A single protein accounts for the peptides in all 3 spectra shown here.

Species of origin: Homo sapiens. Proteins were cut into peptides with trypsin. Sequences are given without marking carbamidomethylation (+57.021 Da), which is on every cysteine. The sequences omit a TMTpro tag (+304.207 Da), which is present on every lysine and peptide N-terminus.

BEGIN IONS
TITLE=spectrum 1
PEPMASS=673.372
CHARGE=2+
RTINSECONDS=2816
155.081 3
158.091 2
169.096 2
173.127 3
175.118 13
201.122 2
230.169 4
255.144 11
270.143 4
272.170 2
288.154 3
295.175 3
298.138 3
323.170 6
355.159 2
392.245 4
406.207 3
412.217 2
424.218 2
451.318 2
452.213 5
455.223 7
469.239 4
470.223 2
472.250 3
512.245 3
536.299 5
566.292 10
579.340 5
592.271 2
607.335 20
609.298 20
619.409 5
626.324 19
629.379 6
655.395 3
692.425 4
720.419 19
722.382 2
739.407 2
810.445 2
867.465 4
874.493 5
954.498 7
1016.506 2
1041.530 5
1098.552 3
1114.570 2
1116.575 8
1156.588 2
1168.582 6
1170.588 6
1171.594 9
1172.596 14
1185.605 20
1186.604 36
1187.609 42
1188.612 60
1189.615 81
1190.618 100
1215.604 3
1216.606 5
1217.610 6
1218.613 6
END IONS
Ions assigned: 175.118 y1; 472.250 y4; 626.324 y6; 739.407 y7; 810.445 y8; 867.465 y9; 954.498 y10; 392.245 b1; 536.299 b3; 607.335 b4; 720.419 b5; 874.493 b7; 158.091 y1-NH3; 455.223 y4-NH3; 512.245 y5-NH3; 609.298 y6-NH3; 722.382 y7-NH3; 469.239 y10-NH3^2; 579.340 a4; 692.425 a5; 298.138 PAE internal; 323.170 PGPA internal; 355.159 GPAE internal; 452.213 PGPAE internal
Top hit: SSGALPGPAER (confident, 99%)

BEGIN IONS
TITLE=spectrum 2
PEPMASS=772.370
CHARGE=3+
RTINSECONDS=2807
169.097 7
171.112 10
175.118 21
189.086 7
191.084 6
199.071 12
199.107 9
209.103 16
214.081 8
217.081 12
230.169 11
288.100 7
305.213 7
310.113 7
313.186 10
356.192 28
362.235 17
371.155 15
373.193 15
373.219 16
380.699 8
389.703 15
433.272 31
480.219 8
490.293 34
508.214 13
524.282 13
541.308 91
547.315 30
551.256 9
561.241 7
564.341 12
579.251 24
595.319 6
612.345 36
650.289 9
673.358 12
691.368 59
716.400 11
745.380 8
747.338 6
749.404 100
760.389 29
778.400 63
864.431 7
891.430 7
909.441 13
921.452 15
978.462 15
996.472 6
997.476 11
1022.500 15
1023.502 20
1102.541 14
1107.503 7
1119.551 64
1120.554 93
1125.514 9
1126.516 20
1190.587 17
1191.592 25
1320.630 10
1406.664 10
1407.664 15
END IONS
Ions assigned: 175.118 y1; 373.219 y3; 541.308 y5; 612.345 y6; 749.404 y7; 864.431 y8; 921.452 y9; 1022.500 y10; 1119.551 y11; 1190.587 y12; 1406.664 y14; 362.235 b1; 433.272 b2; 490.293 b3; 547.315 b4; 909.441 b7; 996.472 b8; 1125.514 b9; 356.192 y3-NH3; 524.282 y5-NH3; 595.319 y6-NH3; 745.380 b6-NH3; 891.430 b7-H2O; 978.462 b8-H2O; 1107.503 b9-H2O; 169.097 AP internal; 171.112 PT-CO internal; 189.086 SE-CO internal; 199.071 SE-H2O internal; 199.107 PT internal; 209.103 HA internal; 217.081 SE internal; 310.113 GDH internal; 371.155 PTGD internal; 508.214 PTGDH internal; 579.251 PTGDHA internal; 305.213 intact tag; 1191.592 y12 13C; 1407.664 y14 13C
Top hit: GAGGQSM[Oxidation]SEAPTGDHAPAPTR (confident, 99%)

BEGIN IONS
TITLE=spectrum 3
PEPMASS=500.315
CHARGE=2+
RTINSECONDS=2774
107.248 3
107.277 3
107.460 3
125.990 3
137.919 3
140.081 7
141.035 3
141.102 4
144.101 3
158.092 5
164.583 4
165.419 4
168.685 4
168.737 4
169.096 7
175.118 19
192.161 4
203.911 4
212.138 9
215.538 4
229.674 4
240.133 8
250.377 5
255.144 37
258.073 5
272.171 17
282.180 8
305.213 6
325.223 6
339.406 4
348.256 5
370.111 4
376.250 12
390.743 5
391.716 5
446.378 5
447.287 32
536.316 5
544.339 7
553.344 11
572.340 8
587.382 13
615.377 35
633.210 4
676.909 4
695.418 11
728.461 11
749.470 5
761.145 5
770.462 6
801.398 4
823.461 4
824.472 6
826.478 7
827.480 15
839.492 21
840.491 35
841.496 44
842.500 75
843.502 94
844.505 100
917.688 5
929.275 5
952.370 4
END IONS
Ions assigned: 175.118 y1; 272.171 y2; 553.344 y5; 376.250 b1; 447.287 b2; 544.339 b3; 615.377 b4; 728.461 b5; 158.092 y1-NH3; 255.144 y2-NH3; 536.316 y5-NH3; 348.256 a1; 587.382 a4; 240.133 APA internal; 282.180 PAL internal; 305.213 intact tag
Top hit: AAPALPR (confident, 98%)

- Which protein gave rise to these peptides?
  Latent-transforming growth factor beta-binding protein 2 (LTBP2, Q14767).